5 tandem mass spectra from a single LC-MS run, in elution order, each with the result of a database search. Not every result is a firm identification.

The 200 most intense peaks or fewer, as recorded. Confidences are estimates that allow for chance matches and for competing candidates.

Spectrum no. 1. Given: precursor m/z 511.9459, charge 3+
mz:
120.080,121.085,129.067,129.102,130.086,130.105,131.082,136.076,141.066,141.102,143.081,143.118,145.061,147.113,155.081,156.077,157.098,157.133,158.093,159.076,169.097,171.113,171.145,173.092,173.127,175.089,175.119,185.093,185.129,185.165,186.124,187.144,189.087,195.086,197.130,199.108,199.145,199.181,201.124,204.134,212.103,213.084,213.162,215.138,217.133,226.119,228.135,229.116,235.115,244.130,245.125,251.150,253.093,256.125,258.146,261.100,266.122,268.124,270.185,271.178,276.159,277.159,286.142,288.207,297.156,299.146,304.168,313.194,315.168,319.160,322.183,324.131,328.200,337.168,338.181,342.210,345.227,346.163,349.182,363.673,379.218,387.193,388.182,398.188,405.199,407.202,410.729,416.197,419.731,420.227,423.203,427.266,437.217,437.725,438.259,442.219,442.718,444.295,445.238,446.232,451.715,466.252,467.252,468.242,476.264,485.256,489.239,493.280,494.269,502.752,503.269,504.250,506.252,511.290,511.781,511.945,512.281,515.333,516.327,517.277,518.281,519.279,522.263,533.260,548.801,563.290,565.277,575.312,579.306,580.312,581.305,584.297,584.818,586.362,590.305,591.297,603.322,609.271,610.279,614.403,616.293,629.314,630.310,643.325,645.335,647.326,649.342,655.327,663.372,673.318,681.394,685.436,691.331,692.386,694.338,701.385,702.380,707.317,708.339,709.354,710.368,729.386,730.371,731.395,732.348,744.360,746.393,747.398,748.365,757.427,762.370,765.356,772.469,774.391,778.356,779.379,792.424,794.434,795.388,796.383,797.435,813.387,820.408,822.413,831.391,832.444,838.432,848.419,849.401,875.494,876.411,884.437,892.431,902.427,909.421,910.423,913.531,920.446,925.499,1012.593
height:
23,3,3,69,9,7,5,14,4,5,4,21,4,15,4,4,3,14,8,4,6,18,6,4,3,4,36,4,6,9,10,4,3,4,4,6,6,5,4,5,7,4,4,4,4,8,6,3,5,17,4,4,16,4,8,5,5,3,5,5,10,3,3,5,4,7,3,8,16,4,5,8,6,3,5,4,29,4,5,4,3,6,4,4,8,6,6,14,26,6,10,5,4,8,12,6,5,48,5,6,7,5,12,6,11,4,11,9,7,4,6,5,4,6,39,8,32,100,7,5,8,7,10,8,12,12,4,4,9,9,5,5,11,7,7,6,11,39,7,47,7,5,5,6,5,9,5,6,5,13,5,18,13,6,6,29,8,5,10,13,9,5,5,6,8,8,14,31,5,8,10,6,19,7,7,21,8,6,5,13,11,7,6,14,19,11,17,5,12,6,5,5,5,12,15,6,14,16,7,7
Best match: TSK(cam)DTTASAVAVGLR
Confidence: 0.70
Other contenders: -
Explained peaks: 175.119 = y1, 288.207 = y2, 345.227 = y3, 444.295 = y4, 515.333 = y5, 614.403 = y6, 685.436 = y7, 772.469 = y8, 189.087 = b2, 489.239 = b4, 245.125 = b4++, 691.331 = b6, 346.163 = b6++, 762.370 = b7, 849.401 = b8, 920.446 = b9, 158.093 = y1-NH3, 271.178 = y2-NH3, 328.200 = y3-NH3, 427.266 = y4-NH3, 673.318 = b6-H2O, 337.168 = b6-H2O++, 744.360 = b7-H2O, 831.391 = b8-H2O, 416.197 = b8-H2O++, 902.427 = b9-H2O, 451.715 = b9-H2O++, 228.135 = AVG internal, 258.146 = SAV internal, 270.185 = VAV internal, 388.182 = SK(cam)D internal

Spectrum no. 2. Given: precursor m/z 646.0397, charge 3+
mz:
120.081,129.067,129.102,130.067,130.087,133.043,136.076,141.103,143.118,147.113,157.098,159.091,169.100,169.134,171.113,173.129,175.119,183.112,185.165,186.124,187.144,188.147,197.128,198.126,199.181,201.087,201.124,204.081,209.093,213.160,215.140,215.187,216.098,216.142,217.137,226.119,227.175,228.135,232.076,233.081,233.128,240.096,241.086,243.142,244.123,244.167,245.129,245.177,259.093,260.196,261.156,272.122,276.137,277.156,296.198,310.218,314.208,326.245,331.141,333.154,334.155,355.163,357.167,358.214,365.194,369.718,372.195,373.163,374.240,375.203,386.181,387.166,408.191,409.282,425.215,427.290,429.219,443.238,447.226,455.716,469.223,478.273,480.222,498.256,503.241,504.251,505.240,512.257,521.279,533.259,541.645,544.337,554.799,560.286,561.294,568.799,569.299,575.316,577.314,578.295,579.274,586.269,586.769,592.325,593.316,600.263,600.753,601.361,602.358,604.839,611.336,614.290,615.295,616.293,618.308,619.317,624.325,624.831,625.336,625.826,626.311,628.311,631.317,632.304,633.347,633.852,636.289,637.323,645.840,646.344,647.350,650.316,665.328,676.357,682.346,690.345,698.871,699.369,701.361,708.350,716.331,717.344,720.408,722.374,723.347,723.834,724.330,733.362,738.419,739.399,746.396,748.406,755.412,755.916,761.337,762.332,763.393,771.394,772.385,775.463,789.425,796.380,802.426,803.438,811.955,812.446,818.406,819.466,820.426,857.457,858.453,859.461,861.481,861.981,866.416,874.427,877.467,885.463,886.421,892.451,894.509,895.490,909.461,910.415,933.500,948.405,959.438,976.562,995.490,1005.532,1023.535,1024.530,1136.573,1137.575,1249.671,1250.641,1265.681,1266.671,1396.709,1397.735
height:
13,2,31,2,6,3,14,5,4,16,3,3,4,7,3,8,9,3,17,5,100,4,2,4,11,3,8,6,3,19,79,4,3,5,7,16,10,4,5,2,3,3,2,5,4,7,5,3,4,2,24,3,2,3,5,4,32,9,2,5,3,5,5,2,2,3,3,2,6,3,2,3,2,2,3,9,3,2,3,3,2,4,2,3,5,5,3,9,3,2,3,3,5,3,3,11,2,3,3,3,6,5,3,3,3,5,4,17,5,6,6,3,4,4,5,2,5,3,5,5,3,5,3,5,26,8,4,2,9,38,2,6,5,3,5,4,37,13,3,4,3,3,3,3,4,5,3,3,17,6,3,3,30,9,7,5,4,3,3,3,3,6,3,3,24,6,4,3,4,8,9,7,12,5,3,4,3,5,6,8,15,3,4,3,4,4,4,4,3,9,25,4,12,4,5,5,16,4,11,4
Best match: TLVLLMGK(cam)EGVHGGLINK
Confidence: 0.75
Other contenders: -
Explained peaks: 147.113 = y1, 261.156 = y2, 374.240 = y3, 244.167 = y4++, 544.337 = y5, 601.361 = y6, 738.419 = y7, 369.718 = y7++, 894.509 = y9, 604.839 = y11++, 1265.681 = y12, 633.347 = y12++, 1396.709 = y13, 698.871 = y13++, 755.412 = y14++, 811.955 = y15++, 861.481 = y16++, 215.140 = b2, 314.208 = b3, 427.290 = b4, 895.490 = b17++, 129.102 = y1-H2O, 130.087 = y1-NH3, 1005.532 = y10-H2O, 690.345 = y13-NH3++, 746.396 = y14-H2O++, 197.128 = b2-H2O, 296.198 = b3-H2O, 409.282 = b4-H2O, 187.144 = a2, 143.118 = GL-CO internal, 157.098 = GV internal, 171.113 = GL internal, 185.165 = LV-CO internal, 199.181 = LL-CO internal, 213.160 = LV internal, 217.137 = LM-CO internal, 227.175 = LL internal, 228.135 = IN internal, 245.129 = LM internal, 326.245 = LVL internal, 358.214 = LLM internal, 365.194 = HGGL internal, 188.147 = a2 M+1, 216.142 = b2 M+1, 633.852 = y12++ M+1, 699.369 = y13++ M+1, 755.916 = y14++ M+1, 861.981 = y16++ M+1

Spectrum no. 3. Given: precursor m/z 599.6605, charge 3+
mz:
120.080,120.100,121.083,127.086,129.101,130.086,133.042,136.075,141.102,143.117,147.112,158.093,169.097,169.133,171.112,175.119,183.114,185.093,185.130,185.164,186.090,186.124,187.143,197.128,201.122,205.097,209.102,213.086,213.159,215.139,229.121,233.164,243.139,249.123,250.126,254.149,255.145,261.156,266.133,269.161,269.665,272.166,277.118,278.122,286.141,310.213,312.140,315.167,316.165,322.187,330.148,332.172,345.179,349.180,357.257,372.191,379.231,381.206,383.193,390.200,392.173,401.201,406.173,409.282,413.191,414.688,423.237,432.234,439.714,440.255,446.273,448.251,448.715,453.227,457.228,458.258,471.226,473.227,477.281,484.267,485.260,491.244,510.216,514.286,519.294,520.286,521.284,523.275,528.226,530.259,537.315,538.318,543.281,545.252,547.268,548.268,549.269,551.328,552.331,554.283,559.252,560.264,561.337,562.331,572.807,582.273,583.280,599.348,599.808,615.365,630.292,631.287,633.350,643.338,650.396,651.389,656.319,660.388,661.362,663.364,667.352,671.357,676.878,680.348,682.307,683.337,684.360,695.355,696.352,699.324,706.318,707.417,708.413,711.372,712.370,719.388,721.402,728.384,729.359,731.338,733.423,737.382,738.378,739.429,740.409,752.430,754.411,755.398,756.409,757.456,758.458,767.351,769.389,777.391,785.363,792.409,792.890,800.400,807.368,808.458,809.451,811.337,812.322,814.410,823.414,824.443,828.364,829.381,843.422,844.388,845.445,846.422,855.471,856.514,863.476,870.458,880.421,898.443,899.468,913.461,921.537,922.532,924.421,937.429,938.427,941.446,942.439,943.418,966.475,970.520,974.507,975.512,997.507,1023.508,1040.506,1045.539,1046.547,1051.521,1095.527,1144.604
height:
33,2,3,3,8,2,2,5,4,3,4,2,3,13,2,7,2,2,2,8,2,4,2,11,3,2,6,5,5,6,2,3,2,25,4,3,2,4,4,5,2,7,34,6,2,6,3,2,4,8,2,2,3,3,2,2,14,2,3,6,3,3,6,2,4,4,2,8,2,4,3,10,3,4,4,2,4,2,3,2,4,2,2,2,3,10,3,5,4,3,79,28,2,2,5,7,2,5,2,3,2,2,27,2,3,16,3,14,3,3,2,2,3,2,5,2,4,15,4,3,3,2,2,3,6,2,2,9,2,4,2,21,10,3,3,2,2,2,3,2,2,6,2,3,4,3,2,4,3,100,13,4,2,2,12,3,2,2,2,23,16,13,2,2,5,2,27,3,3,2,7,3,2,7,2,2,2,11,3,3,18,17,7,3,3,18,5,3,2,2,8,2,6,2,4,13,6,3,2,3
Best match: AGHFDK(carb)EIVPVLVSSR
Confidence: 0.90
Other contenders: -
Modifications: carbamylation on K6; Matched intensity: 29%; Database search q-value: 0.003; Residues the ladder does not order: G2-F4, P10-V11
Explained peaks: 175.119 = y1, 349.180 = y3, 448.251 = y4, 561.337 = y5, 757.456 = y7, 379.231 = y7++, 856.514 = y8, 863.476 = y15++, 413.191 = b4, 528.226 = b5, 699.324 = b6, 828.364 = b7, 414.688 = b7++, 941.446 = b8, 471.226 = b8++, 1040.506 = b9, 158.093 = y1-NH3, 272.166 = y5-H2O++, 322.187 = y6-NH3++, 510.216 = b5-H2O, 682.307 = b6-NH3, 811.337 = b7-NH3, 406.173 = b7-NH3++, 924.421 = b8-NH3, 1023.508 = b9-NH3, 310.213 = IVP internal, 409.282 = IVPV internal, 120.080 = imm(F), 121.083 = imm(F) M+1, 758.458 = y7 M+1

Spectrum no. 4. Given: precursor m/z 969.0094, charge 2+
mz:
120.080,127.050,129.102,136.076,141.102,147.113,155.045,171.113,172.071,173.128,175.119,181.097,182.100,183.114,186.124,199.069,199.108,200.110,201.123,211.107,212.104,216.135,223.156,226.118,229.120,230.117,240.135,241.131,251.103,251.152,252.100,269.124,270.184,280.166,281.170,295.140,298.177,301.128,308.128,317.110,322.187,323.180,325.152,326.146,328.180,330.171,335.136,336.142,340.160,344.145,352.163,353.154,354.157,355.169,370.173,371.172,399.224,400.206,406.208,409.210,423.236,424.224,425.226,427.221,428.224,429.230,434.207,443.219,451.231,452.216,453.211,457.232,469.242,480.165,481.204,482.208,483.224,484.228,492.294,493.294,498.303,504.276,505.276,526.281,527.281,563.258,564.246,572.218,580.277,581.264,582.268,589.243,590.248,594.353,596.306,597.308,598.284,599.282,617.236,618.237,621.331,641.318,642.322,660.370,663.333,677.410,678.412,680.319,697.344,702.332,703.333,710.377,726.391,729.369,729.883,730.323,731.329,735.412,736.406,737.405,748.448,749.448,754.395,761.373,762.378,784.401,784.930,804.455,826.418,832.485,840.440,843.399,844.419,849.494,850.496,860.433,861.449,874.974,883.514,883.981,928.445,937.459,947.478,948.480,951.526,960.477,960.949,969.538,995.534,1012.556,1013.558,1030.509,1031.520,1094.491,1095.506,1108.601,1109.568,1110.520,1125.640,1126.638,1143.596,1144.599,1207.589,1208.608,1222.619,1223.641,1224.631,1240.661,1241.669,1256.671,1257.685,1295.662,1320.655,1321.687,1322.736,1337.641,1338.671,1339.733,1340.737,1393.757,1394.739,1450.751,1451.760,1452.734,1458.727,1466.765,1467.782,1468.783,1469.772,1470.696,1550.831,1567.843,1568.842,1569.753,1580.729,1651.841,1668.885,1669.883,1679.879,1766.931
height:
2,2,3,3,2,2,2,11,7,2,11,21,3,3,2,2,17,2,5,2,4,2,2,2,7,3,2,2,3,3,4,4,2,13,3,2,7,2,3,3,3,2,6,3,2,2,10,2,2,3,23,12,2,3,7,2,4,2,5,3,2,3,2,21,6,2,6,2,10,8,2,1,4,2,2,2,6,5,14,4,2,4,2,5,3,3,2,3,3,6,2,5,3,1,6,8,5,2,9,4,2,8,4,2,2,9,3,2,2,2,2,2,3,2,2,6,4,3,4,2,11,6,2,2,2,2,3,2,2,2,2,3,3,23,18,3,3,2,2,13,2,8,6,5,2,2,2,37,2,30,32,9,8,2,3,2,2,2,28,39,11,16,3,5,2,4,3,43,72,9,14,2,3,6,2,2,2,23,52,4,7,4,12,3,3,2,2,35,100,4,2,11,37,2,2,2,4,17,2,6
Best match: GNPTVEVDLYTAK(cam)GLFR
Confidence: 0.75
Other contenders: -
Explained peaks: 175.119 = y1, 322.187 = y2, 492.294 = y4, 677.410 = y5, 748.448 = y6, 849.494 = y7, 1012.556 = y8, 1125.640 = y9, 1240.661 = y10, 1339.733 = y11, 1468.783 = y12, 1567.843 = y13, 1668.885 = y14, 172.071 = b2, 269.124 = b3, 370.173 = b4, 469.242 = b5, 598.284 = b6, 697.344 = b7, 995.534 = y8-NH3, 1108.601 = y9-NH3, 1223.641 = y10-NH3, 1450.751 = y12-H2O, 1451.760 = y12-NH3, 1550.831 = y13-NH3, 874.974 = y15-NH3++, 155.045 = b2-NH3, 252.100 = b3-NH3, 352.163 = b4-H2O, 451.231 = b5-H2O, 452.216 = b5-NH3, 580.277 = b6-H2O, 581.264 = b6-NH3, 680.319 = b7-NH3, 241.131 = a3, 280.166 = PTV-H2O internal, 298.177 = PTV internal, 344.145 = EVD internal, 427.221 = PTVE internal, 457.232 = EVDL internal, 641.318 = PTVEVD internal, 120.080 = imm(F), 136.076 = imm(Y), 281.170 = PTV-H2O internal M+1, 428.224 = PTVE internal M+1, 429.230 = PTVE internal M+2, 493.294 = y4 M+1, 582.268 = b6-NH3 M+1, 599.282 = b6 M+1, 642.322 = PTVEVD internal M+1, 678.412 = y5 M+1, 749.448 = y6 M+1, 850.496 = y7 M+1, 1013.558 = y8 M+1, 1126.638 = y9 M+1

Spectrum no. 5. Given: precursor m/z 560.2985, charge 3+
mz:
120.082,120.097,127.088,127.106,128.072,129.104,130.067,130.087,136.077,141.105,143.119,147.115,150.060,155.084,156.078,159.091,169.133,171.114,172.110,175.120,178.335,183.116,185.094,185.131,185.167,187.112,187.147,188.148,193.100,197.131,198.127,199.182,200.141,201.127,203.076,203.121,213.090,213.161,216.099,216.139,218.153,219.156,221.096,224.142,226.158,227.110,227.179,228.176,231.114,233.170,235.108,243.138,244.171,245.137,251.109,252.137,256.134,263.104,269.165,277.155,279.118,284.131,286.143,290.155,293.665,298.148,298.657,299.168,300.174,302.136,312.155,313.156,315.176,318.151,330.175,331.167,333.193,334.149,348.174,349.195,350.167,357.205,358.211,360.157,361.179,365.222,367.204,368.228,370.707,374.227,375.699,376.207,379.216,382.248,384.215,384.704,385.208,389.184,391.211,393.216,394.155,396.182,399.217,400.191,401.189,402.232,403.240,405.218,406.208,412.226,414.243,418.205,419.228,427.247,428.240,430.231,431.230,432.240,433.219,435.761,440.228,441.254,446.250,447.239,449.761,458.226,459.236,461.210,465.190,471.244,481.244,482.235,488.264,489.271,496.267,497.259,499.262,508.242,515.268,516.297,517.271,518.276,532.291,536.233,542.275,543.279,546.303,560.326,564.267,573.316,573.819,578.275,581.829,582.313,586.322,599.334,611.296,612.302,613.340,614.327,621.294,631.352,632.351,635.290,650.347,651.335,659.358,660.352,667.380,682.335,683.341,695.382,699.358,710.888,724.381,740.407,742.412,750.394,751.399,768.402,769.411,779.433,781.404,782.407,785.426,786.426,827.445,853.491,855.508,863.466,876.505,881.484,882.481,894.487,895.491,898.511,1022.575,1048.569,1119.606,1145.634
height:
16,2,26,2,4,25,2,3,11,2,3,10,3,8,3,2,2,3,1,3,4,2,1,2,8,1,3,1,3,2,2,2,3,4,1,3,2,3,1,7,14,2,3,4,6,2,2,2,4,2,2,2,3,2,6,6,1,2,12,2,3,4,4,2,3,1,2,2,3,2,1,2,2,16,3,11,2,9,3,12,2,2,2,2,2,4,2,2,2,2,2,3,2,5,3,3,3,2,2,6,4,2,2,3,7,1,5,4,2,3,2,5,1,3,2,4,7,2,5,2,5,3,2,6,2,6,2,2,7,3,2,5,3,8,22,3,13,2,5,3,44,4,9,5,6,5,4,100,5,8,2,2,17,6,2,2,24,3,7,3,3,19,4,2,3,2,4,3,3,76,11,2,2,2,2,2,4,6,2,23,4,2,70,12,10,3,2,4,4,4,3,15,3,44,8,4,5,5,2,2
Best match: SKDSVPK(carb)LVADFMAK
Confidence: 0.90
Other contenders: -
Modifications: carbamylation on K7; Matched intensity: 52%; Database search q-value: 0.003; Source protein: Alcohol dehydrogenase 1 (Adh1, P00329); Residues the ladder does not order: S1-K2, S4-V5
Explained peaks: 147.115 = y1, 218.153 = y2, 349.195 = y3, 496.267 = y4, 611.296 = y5, 682.335 = y6, 781.404 = y7, 894.487 = y8, 581.829 = y10++, 216.139 = b2, 331.167 = b3, 517.271 = b5, 614.327 = b6, 785.426 = b7, 393.216 = b7++, 898.511 = b8, 449.761 = b8++, 129.104 = y1-H2O, 130.087 = y1-NH3, 200.141 = y2-H2O, 201.127 = y2-NH3, 1048.569 = y9-NH3, 573.316 = y10-NH3++, 198.127 = b2-H2O, 313.156 = b3-H2O, 400.191 = b4-H2O, 499.262 = b5-H2O, 298.657 = b6-H2O++, 768.402 = b7-NH3, 384.215 = b7-H2O++, 384.704 = b7-NH3++, 881.484 = b8-NH3, 489.271 = a5, 143.119 = VA-CO internal, 171.114 = VA internal, 185.167 = LV-CO internal, 187.112 = SV internal, 197.131 = VP internal, 213.161 = LV internal, 263.104 = DF internal, 269.165 = PK(carb) internal, 279.118 = FM internal, 284.131 = DSV-H2O internal, 286.143 = VAD internal, 302.136 = DSV internal, 382.248 = PK(carb)L internal, 465.190 = ADFM internal, 120.082 = imm(F), 219.156 = y2 M+1, 385.208 = b7-NH3++ M+1, 518.276 = b5 M+1, 573.819 = y10-NH3++ M+1, 612.302 = y5 M+1, 683.341 = y6 M+1, 769.411 = b7-NH3 M+1, 782.407 = y7 M+1, 786.426 = b7 M+1, 882.481 = b8-NH3 M+1, 895.491 = y8 M+1

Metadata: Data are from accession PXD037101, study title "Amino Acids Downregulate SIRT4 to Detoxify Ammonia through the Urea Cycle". Source species: Mus musculus. The study asks how amino acids regulate ammonia removal and shows that SIRT4 removes lysine carbamylation from ornithine transcarbamylase (OTC K307) to inactivate it. These two runs are carbamyl-lysine-enriched peptide analyses of mouse liver, used to screen for carbamylated proteins. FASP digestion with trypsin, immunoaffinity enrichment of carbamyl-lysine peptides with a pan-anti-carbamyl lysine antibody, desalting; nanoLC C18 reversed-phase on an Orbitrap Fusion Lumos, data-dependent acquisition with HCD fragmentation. Conditions of this sample: material: liver; extract: carbamyl-lysine peptide immunoenrichment. enzyme=trypsin. Spectra were recorded on Orbitrap Fusion Lumos using HCD fragmentation.